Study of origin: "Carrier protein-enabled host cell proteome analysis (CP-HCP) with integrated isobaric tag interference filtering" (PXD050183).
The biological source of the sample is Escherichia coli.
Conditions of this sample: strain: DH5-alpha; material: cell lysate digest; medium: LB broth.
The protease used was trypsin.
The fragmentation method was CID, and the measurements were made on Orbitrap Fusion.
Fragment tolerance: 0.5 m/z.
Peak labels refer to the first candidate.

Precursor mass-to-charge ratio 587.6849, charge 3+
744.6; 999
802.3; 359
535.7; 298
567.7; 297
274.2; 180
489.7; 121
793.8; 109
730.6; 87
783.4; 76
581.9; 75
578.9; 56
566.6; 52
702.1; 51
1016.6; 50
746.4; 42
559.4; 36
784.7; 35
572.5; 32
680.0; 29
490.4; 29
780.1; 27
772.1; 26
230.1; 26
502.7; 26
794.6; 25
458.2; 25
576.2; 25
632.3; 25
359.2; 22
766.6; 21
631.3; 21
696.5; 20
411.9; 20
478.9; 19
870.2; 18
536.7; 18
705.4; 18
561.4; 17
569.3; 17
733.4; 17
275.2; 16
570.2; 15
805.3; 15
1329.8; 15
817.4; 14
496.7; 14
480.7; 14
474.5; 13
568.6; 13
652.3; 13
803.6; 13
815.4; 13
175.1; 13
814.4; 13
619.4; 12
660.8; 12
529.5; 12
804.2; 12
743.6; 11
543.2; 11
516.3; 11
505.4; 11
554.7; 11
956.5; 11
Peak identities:
* 274.2 = y2 +VR
* 702.1 = y10++
* 359.2 = b1 +[TMT6plex]-E
* 458.2 = b2 +V
* 631.3 = b7++
* 680.0 = b8++ +P
* 744.6 = b9++ +E
* 793.8 = b10++ +V
* 581.9 = precursor-H2O+++
Proposed sequence: [TMT6plex]-EVPVEVK[TMT6plex]PEVR with a sodium ion in place of a proton (+21.982 Da) (unlocalised)
How sure: very likely, 90%
Species: Escherichia coli
Precursor neutral mass: 1760.033 Da